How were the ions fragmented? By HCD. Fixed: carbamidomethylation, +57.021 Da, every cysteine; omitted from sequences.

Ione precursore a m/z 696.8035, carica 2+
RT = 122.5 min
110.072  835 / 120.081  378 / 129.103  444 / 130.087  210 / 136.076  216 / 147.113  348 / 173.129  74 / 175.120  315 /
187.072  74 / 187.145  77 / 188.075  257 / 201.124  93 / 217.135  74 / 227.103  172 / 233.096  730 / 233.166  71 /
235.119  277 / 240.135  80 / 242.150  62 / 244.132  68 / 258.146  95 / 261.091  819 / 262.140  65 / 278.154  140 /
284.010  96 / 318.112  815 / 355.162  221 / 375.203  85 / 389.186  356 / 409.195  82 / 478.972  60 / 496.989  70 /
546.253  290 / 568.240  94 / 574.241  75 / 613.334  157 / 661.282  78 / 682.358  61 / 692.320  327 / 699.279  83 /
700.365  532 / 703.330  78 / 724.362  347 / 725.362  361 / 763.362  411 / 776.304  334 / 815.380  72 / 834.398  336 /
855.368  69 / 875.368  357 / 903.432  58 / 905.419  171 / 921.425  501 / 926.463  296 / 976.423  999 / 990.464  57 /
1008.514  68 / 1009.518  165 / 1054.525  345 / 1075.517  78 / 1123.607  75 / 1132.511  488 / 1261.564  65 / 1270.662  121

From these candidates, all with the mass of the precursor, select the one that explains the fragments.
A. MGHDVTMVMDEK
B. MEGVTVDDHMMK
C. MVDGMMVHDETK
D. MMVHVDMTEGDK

Answer: B

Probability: 99%
Fragment ions:
m/z 110.07: imm H
m/z 129.10: y1-H2O
m/z 130.09: y1-NH3
m/z 147.11: y1
m/z 173.13: int. VT-CO
m/z 187.07: int. EG
m/z 201.12: int. VT
m/z 233.10: a2
m/z 240.14: int. GVT-H2O
m/z 258.15: int. GVT
m/z 261.09: b2
m/z 278.15: y2
m/z 318.11: b3
m/z 409.20: y3
m/z 546.25: y4
m/z 661.28: y5
m/z 776.30: y6
m/z 875.37: y7
m/z 976.42: y8
m/z 1132.51: y10
m/z 1261.56: y11
Looks chimeric with: DRVEISPEQLSAASTEAER (3+, m/z 696.68): y1 175.12, b5 613.33, y6 692.32, b6 700.37, y7 763.36, y8 834.40, y9 921.43, b8 926.46, b9 1054.53